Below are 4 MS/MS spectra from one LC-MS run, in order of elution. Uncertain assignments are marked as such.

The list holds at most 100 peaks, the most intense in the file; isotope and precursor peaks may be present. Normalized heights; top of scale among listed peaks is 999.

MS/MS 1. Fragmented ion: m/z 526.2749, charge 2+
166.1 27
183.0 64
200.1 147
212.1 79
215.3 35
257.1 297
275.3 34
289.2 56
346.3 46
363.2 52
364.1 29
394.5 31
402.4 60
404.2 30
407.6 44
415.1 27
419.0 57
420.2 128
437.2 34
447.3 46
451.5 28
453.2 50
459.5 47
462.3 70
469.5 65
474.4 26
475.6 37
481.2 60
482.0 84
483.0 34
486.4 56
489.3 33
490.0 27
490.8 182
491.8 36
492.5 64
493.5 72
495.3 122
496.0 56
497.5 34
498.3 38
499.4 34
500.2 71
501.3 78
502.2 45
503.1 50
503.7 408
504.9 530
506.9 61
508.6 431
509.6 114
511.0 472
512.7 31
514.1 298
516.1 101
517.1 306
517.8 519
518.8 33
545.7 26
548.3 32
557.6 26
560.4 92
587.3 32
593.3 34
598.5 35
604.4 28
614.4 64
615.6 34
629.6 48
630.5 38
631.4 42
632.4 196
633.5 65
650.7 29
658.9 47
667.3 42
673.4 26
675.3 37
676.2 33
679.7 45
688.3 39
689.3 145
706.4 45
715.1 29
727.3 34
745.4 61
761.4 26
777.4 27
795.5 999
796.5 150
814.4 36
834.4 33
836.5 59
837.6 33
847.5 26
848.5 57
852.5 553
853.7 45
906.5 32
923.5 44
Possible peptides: no confident match

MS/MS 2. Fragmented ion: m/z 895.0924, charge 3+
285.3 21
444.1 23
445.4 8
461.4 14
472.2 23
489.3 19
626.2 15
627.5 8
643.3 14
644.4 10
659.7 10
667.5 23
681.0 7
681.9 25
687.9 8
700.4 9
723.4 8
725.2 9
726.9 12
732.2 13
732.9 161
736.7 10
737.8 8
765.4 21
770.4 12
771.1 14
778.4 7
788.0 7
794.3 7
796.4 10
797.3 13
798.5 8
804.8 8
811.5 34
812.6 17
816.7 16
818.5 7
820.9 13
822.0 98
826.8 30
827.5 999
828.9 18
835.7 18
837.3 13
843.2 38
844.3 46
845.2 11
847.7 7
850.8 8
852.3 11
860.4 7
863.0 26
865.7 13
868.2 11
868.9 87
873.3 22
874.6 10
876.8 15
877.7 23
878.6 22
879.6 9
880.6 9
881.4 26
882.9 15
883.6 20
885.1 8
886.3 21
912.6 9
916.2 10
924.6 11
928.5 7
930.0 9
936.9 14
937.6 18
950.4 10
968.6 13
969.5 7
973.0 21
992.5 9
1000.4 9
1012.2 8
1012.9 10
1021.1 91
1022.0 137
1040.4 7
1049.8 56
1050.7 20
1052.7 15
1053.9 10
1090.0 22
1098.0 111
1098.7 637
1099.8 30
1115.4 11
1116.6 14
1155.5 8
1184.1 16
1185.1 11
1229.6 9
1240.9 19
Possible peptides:
- GFP[+15.9949]GNPGPP[+15.9949]GSP[+15.9949]GAAGHQGAIGSP[+15.9949]GPAGPR, 30%
Marked peaks:
| m/z | ion |
|---|---|
| 827.5 | y28+++ |
| 1098.0 | y25++ |
| 1021.1 | y23++ |
| 1049.8 | y24++ |
| 811.5 | y9 |
| 472.2 | b5-NH3 |
| 667.5 | y7 |
| 812.6 | y9 isotope |

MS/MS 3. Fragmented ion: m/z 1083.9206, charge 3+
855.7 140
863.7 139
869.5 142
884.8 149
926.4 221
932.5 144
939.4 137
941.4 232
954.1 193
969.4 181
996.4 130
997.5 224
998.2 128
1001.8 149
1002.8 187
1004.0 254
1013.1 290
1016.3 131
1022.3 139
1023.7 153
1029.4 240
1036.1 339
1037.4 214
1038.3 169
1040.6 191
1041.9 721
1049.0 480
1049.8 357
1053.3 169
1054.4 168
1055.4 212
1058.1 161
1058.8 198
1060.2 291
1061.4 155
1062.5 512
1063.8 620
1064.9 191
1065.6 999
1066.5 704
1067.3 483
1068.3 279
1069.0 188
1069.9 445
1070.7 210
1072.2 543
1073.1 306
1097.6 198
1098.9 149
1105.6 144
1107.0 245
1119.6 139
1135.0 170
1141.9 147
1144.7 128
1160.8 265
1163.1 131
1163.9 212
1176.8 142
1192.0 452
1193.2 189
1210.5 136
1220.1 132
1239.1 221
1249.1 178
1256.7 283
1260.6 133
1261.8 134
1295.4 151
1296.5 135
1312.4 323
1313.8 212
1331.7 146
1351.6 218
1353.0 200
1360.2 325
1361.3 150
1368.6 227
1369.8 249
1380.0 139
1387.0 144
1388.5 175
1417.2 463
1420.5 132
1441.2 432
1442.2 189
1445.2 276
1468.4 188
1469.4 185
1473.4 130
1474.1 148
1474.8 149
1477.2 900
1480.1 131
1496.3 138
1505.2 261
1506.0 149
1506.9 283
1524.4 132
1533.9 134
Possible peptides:
- KIAEQELLDASE[+57.0215]RVQLLHTQNTSLINTK, 30%
- KIAE[+57.0215]QELLDASERVQLLHTQNTSLINTK, 5%
- [+57.0215]-KIAEQELLDASERVQLLHTQNTSLINTK, 5%
- K[+57.0215]IAEQELLDASERVQLLHTQNTSLINTK, 5%
Marked peaks (best match):
| m/z | ion |
|---|---|
| 1069.9 | y18++ |
| 1256.7 | y11 |
| 1369.8 | y12 |
| 1040.6 | b9 |
| 1388.5 | b24++ |
| 1331.7 | b23++ or y23-H2O++ |
| 1105.6 | y19++ |
| 855.7 | y15++ |
| 1119.6 | y10 |
| 1163.1 | y20++ |

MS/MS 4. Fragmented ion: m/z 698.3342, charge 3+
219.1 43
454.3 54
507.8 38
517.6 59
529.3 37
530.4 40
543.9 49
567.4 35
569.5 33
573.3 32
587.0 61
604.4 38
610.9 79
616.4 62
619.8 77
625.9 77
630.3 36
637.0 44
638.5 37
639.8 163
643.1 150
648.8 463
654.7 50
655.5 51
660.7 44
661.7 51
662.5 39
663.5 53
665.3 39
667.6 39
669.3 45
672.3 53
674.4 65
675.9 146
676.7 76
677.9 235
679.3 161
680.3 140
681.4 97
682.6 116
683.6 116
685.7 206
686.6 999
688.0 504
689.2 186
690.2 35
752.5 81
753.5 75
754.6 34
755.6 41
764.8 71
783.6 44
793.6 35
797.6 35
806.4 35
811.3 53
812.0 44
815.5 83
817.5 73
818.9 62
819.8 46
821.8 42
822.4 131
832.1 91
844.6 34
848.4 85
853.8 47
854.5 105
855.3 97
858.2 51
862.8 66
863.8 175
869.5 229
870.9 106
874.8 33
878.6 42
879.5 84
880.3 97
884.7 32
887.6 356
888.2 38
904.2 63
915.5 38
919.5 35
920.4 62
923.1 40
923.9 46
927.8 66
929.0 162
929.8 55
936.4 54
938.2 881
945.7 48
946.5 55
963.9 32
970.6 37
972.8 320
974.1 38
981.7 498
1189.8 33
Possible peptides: no reliable match

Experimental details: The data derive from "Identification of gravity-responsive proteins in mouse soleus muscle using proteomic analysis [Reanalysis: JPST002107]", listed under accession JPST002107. The specimen is from Mus musculus. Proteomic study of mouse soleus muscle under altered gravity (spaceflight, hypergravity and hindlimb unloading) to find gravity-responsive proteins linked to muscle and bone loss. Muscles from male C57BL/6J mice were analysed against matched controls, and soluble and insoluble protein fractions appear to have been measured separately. Sample conditions: strain: C57BL/6J; material: soleus muscle; treatment: hindlimb unloading. Enzymatic digestion was performed using trypsin. The instrument in this experiment was LTQ Orbitrap Elite. MS2 resolution: low (0.5 m/z tolerance).